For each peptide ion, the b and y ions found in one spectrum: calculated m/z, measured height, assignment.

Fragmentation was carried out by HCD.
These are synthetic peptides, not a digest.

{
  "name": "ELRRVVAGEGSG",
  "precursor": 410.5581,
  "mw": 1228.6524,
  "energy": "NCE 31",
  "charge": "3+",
  "mz": [163.0713, 220.0928, 278.1717, 377.2401, 412.7587, 441.2694, 505.7907, 534.3015, 577.8174],
  "i": [210, 20, 30, 40, 70, 460, 739, 999, 240],
  "label": ["y2", "y3", "b4++", "b6++", "b7++", "b8++", "b9++", "b10++", "b11++"]
}

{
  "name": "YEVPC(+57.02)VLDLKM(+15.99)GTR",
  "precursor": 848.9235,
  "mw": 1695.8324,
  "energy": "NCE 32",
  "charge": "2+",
  "mz": [175.1190, 293.1132, 333.1881, 392.1816, 480.2235, 524.7946, 604.8099, 608.3185, 649.2650, 653.3363, 702.8705, 721.4025, 767.3918, 836.4294, 949.5135, 1048.5819, 1208.6125, 1305.6654, 1404.7338],
  "i": [30, 769, 40, 70, 40, 20, 110, 70, 10, 999, 150, 110, 10, 110, 170, 100, 70, 360, 20],
  "label": ["y1", "b2", "y3", "b3", "y4", "y9++", "y10++", "y5", "b5", "y11++", "y12++", "y6", "y13++", "y7", "y8", "y9", "y10", "y11", "y12"]
}

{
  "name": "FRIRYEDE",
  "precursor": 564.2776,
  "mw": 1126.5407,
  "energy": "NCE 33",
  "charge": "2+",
  "mz": [148.0604, 263.0874, 287.1846, 304.1768, 368.7163, 417.2609, 433.2376, 490.7434, 555.1933, 573.3620, 711.2944, 824.3785],
  "i": [120, 160, 110, 80, 20, 20, 240, 999, 10, 20, 60, 240],
  "label": ["y1", "y2", "b4++", "b2", "b5++", "b3", "b6++", "y7++", "y4", "b4", "y5", "y6"]
}

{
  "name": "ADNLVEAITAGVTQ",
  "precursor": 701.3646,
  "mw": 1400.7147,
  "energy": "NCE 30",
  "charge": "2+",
  "mz": [147.0764, 187.0713, 248.1241, 301.1143, 404.2140, 414.1983, 475.2511, 513.2667, 576.2988, 689.3828, 713.3464, 826.4305, 927.4782, 1055.5367],
  "i": [629, 40, 999, 190, 60, 200, 70, 100, 230, 50, 170, 40, 30, 50],
  "label": ["y1", "b2", "y2", "b3", "y4", "b4", "y5", "b5", "y6", "y7", "b7", "b8", "b9", "b11"]
}

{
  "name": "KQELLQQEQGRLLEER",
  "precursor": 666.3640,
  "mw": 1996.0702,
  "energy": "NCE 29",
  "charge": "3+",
  "mz": [175.1190, 257.1608, 304.1616, 386.2034, 499.2875, 500.7803, 565.3016, 612.3715, 629.3309, 659.3723, 693.3602, 749.9023, 806.4443, 847.4652, 870.9656, 934.9949],
  "i": [143, 71, 321, 71, 36, 107, 36, 36, 143, 36, 285, 392, 392, 107, 999, 892],
  "label": ["y1", "b2", "y2", "b3", "b4", "y8++", "y9++", "b5", "y10++", "y5", "y11++", "y12++", "y13++", "b14++", "y14++", "y15++"]
}

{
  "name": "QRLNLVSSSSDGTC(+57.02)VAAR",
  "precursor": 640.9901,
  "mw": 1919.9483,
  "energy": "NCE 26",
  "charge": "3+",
  "mz": [175.1190, 246.1561, 288.6497, 313.1927, 317.1932, 339.1736, 362.7269, 406.2429, 416.2616, 512.2939, 576.2922, 594.3044, 599.2618, 622.8151, 625.3780, 677.3399, 724.4464, 734.3614, 811.4785, 849.3883, 898.5105, 936.4203, 985.5425, 1023.4524, 1110.4844, 1197.5165],
  "i": [125, 166, 83, 333, 333, 83, 291, 291, 166, 166, 500, 83, 125, 83, 999, 250, 791, 749, 291, 708, 208, 583, 125, 333, 166, 458],
  "label": ["y1", "y2", "y5++", "b5++", "y3", "y6++", "b6++", "b7++", "y4", "b4", "y5", "b11++", "y12++", "b12++", "b5", "y6", "b6", "y7", "b7", "y8", "b8", "y9", "b9", "y10", "y11", "y12"]
}

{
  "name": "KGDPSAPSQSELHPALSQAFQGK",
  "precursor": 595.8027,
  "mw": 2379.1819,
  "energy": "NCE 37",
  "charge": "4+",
  "mz": [147.1128, 186.1237, 204.1343, 301.1506, 327.1663, 332.1928, 370.6823, 398.2034, 479.2613, 485.2354, 523.7851, 550.2984, 556.2725, 592.3146, 608.9795, 667.8204, 678.3569, 713.3779, 740.3574, 751.3696, 751.8654, 756.8939, 765.3890, 808.4073, 820.9232, 851.9234, 864.4392, 868.4159, 878.4730, 912.9656, 949.5101, 955.4479, 1046.5629, 1084.4906, 1183.6218, 1197.5746, 1334.6335],
  "i": [70, 80, 220, 280, 70, 120, 20, 20, 180, 170, 80, 240, 999, 60, 50, 40, 50, 20, 70, 40, 40, 130, 140, 20, 30, 10, 70, 30, 100, 20, 100, 10, 470, 20, 60, 20, 20],
  "label": ["y1", "b2", "y2", "b3", "b7++", "y3", "b8++", "b4", "y4", "b5", "y10++", "y5", "b6", "y11++", "y17+++", "b13++", "y6", "y13++", "b8", "y22+++", "b15++", "y14++", "y7", "b16++", "y15++", "b17++", "y16++", "b9", "y8", "y17++", "y9", "b10", "y10", "b11", "y11", "b12", "b13"]
}

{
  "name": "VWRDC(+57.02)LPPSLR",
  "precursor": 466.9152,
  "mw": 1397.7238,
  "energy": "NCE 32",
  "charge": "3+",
  "mz": [175.1190, 236.6475, 285.1739, 286.1550, 288.2030, 359.1605, 375.2350, 472.2878, 557.2831, 569.3406, 650.3350, 682.4246, 717.3137, 830.3978],
  "i": [130, 60, 400, 20, 20, 50, 60, 869, 160, 999, 250, 10, 370, 190],
  "label": ["y1", "y4++", "y5++", "b2", "y2", "b5++", "y3", "y4", "b4", "y5", "y10++", "y6", "b5", "b6"]
}

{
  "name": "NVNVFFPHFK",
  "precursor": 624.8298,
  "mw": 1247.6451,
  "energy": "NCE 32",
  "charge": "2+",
  "mz": [147.1128, 214.1186, 294.1812, 328.1616, 427.2299, 431.2401, 528.2929, 574.2984, 675.3613, 822.4297, 921.4981, 1035.5410],
  "i": [50, 769, 170, 360, 110, 210, 999, 20, 220, 470, 160, 450],
  "label": ["y1", "b2", "y2", "b3", "b4", "y3", "y4", "b5", "y5", "y6", "y7", "y8"]
}

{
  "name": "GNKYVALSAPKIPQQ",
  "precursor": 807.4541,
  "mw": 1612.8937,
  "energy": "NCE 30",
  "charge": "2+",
  "mz": [147.0764, 172.0717, 275.1350, 300.1666, 372.1878, 463.2299, 485.2718, 562.2984, 613.3668, 621.8639, 633.3355, 710.4196, 734.4196, 746.4196, 781.4567, 833.4516, 868.4887, 904.4887, 981.5728, 1001.5414, 1052.6099, 1129.6365, 1151.6783, 1242.7205, 1314.7416, 1467.8318],
  "i": [170, 20, 60, 140, 999, 290, 100, 210, 20, 20, 110, 300, 40, 110, 140, 70, 200, 100, 110, 20, 210, 40, 100, 210, 60, 20],
  "label": ["y1", "b2", "y2", "b3", "y3", "b4", "y4", "b5", "y5", "b12++", "b6", "y6", "b14++", "b7", "y7", "b8", "y8", "b9", "y9", "b10", "y10", "b11", "y11", "b12", "y12", "b14"]
}

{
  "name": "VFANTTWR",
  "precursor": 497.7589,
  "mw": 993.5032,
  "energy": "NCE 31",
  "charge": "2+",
  "mz": [175.1190, 247.1441, 318.1812, 361.1983, 448.2247, 462.2459, 563.2936, 677.3365, 748.3737, 895.4421],
  "i": [50, 240, 30, 30, 30, 70, 120, 300, 999, 250],
  "label": ["y1", "b2", "b3", "y2", "y7++", "y3", "y4", "y5", "y6", "y7"]
}

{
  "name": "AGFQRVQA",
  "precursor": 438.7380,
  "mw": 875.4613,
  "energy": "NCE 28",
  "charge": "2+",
  "mz": [129.0659, 218.1135, 276.1343, 280.6506, 317.1819, 330.1848, 374.7086, 394.2141, 403.2194, 404.1928, 473.2831, 560.2939, 601.3416, 659.3624, 748.4100, 787.4210, 805.4315],
  "i": [250, 120, 150, 50, 40, 160, 180, 70, 40, 30, 360, 310, 999, 509, 400, 90, 559],
  "label": ["b2", "y2", "b3", "b5++", "y3", "b6++", "y6++", "b7++", "y7++", "b4", "y4", "b5", "y5", "b6", "y6", "b7", "y7"]
}

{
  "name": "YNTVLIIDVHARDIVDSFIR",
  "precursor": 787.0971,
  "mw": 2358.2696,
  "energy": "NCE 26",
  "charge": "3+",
  "mz": [175.1190, 278.1135, 379.1612, 478.2296, 522.3035, 591.3137, 596.3276, 637.3304, 664.8571, 714.3913, 736.3988, 755.9042, 771.9048, 828.4468, 884.9888, 919.4940, 941.5309, 991.0651, 1036.5442, 1041.5890, 1098.6104],
  "i": [60, 210, 160, 50, 60, 60, 10, 20, 40, 120, 40, 60, 150, 410, 500, 20, 999, 220, 310, 290, 50],
  "label": ["y1", "b2", "b3", "b4", "y4", "b5", "y10++", "y5", "y11++", "y12++", "y6", "b13++", "y13++", "y14++", "y15++", "b16++", "y16++", "y17++", "b18++", "y18++", "y19++"]
}

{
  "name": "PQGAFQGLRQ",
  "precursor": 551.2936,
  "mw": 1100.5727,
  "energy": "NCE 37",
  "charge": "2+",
  "mz": [147.0764, 226.1186, 283.1401, 303.1775, 354.1772, 416.2616, 473.2831, 601.3416, 748.4100, 819.4471, 876.4686, 1004.5272],
  "i": [30, 260, 130, 50, 70, 20, 230, 170, 360, 120, 999, 360],
  "label": ["y1", "b2", "b3", "y2", "b4", "y3", "y4", "y5", "y6", "y7", "y8", "y9"]
}